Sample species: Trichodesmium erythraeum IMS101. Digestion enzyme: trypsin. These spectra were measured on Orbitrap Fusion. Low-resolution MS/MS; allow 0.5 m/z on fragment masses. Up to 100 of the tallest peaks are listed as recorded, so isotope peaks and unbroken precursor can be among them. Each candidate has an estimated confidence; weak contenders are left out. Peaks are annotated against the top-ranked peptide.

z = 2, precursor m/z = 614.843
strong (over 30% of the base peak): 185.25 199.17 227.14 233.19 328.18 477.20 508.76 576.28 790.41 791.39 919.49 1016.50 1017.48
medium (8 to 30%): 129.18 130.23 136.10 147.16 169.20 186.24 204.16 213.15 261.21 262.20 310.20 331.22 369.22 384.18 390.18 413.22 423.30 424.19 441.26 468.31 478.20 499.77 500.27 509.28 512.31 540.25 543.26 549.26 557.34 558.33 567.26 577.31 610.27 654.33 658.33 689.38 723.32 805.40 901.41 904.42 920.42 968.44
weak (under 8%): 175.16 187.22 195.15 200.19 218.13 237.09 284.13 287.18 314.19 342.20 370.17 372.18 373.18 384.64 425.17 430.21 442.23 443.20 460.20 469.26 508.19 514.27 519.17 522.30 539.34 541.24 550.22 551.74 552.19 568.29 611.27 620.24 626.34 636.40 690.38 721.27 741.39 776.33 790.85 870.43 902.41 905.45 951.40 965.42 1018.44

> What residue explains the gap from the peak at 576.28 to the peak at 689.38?
The residue matching the gap of 113.10 is leucine or isoleucine (L/I), residue mass 113.08.

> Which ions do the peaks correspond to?
147.16 [y1 +K], 262.20 [y2 +D], 390.18 [y3 +Q], 477.20 [y4 +S], 576.28 [y5 +V], 689.38 [y6 +I], 790.41 [y7 +T], 919.49 [y8 +E], 1016.50 [y9 +P], 508.76 [y9++], 213.15 [b2 +VI], 310.20 [b3 +P], 540.25 [b5 +ET], 129.18 [y1-H2O], 372.18 [y3-H2O], 901.41 [y8-H2O], 195.15 [b2-H2O], 522.30 [b5-H2O], 185.25 [a2], 512.31 [a5], 478.20 [y4 M+1], 541.24 [b5 M+1], 577.31 [y5 M+1], 690.38 [y6 M+1], 920.42 [y8 M+1], 1017.48 [y9 M+1]

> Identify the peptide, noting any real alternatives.
VIPETIVSQDK
Estimated confidence: 99%
Competing matches: none close

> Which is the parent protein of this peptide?
Glutathione synthetase (gshB, Q10X16), residues 142 to 152.

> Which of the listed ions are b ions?
b2, b3 and b5.

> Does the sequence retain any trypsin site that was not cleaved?
There are none.